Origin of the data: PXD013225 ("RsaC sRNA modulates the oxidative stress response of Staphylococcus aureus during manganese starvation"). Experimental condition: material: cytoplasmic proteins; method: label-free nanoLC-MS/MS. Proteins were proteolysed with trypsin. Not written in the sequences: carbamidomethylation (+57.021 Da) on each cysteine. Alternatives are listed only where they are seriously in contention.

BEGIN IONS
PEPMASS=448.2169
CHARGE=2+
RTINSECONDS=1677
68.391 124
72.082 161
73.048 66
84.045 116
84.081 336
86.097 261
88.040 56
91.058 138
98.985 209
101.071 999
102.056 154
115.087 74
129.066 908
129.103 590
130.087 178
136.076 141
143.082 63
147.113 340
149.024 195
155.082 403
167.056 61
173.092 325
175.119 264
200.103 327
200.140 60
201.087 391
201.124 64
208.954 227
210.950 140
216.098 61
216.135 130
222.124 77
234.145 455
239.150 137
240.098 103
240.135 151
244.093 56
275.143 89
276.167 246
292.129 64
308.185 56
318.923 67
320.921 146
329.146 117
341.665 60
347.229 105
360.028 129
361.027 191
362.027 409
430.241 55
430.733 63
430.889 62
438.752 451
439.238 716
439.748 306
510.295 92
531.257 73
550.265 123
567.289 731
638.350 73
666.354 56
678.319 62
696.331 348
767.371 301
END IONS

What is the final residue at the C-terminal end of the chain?
R = arginine.

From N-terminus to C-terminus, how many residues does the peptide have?
Its length is 8 residues.

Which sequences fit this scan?
GAAEQYTR, 99%

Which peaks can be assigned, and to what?
| m/z | ion |
|---|---|
| 175.119 | y1 +R |
| 276.167 | y2 +T |
| 567.289 | y4 +QY |
| 696.331 | y5 +E |
| 767.371 | y6 +A |
| 129.066 | b2 +GA |
| 200.103 | b3 +A |
| 329.146 | b4 +E |
| 550.265 | y4-17 |
| 275.143 | y4-18^2 |
| 678.319 | y5-18 |
| 101.071 | a2 |
| 84.045 | immonium E-18 |
| 102.056 | immonium E |
| 136.076 | immonium Y |

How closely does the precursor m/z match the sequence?
With a calculated m/z of 448.2170, the error comes to -0.3 ppm.

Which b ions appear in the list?
b2, b3 and b4.

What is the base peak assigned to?
The ion observed at m/z 101.071 is a2. It represents the first 2 residues (GA), charge 1+, minus CO.

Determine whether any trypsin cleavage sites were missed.
None present.